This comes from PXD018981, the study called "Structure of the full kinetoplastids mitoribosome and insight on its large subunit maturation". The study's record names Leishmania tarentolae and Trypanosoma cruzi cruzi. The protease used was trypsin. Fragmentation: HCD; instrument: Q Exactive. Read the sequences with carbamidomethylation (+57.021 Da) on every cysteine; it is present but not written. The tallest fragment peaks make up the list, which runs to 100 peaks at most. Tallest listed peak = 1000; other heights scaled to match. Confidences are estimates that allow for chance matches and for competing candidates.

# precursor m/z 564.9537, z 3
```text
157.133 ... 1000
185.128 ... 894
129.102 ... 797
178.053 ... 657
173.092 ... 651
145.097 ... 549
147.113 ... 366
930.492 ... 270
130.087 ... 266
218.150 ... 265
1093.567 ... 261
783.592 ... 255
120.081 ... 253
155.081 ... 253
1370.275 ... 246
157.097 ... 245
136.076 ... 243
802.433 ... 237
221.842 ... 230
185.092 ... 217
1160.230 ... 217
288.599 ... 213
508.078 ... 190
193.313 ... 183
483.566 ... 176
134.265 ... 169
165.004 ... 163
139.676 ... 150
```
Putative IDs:
1. IATAAGDYGAGSRHFAK (fairly confident)
Modified residues: none; Monoisotopic mass: 1691.8380 Da; Precursor mass error: +0.8 ppm; Bonds covered: 5 of 16; Protein: tRNA pseudouridine synthase A-like protein (LtaPh_1909300, A0A640KFM5); Observed mass: 1691.839 Da; Order not shown by the fragments: I1-A2, T3-Y8, G9-A10, G11-F15
Fragment ions: 120.081 (imm(F)) | 129.102 (y_1-H2O) | 130.087 (y_1-NH3) | 136.076 (imm(Y)) | 145.097 (AT-CO internal) | 147.113 (y_1) | 155.081 (AT-H2O internal) | 157.133 (a_2) | 173.092 (AT internal) | 185.128 (b_2) | 218.150 (y_2) | 802.433 (y_7) | 930.492 (y_9)